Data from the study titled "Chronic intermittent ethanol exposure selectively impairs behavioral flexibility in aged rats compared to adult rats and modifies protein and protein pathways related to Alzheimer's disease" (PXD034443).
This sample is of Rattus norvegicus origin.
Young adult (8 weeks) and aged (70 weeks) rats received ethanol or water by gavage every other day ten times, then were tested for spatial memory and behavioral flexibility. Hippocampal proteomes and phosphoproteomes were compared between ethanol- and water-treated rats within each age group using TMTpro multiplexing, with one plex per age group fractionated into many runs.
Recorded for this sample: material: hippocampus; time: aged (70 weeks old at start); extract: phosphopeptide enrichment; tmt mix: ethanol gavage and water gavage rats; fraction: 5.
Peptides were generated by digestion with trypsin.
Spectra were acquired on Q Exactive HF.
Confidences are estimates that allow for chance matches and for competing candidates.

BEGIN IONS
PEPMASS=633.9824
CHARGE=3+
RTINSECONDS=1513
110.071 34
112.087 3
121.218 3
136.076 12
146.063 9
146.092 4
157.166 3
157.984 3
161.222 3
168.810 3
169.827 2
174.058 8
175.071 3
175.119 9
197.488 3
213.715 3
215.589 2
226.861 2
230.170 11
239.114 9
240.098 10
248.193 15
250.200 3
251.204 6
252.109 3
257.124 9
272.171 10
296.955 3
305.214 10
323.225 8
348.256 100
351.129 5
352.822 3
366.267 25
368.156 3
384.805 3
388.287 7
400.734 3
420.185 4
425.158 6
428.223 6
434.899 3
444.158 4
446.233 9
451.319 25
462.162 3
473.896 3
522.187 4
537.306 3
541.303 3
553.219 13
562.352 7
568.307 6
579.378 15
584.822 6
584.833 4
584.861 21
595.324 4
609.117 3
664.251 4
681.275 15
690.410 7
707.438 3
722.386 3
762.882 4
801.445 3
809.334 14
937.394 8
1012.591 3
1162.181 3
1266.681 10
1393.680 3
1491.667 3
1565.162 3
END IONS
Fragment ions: 451.32 y1, 579.38 y2, 707.44 y3, 174.06 b1, 425.16 b3, 553.22 b4, 681.28 b5, 809.33 b6, 937.39 b7, 562.35 y2-17, 690.41 y3-17, 664.25 b5-17, 146.06 a1, 110.07 immonium H, 305.21 whole tag
Proposed sequence: (ac)-MNHQQQQQQQQK(tmtpro)
Certainty: secure, 99%
Modifications: acetylation on the N-terminus and a TMTpro tag on K12 | Elemental formula: C71[13C]7H127N25[15N]2O26S | Calculated mass: 1898.9342 Da | Error: -4.6 ppm | Share of listed intensity explained: 30% | Cleavages seen: 9 of 11 | Protein's organism: Rattus norvegicus | Residues the ladder does not order: N2-H3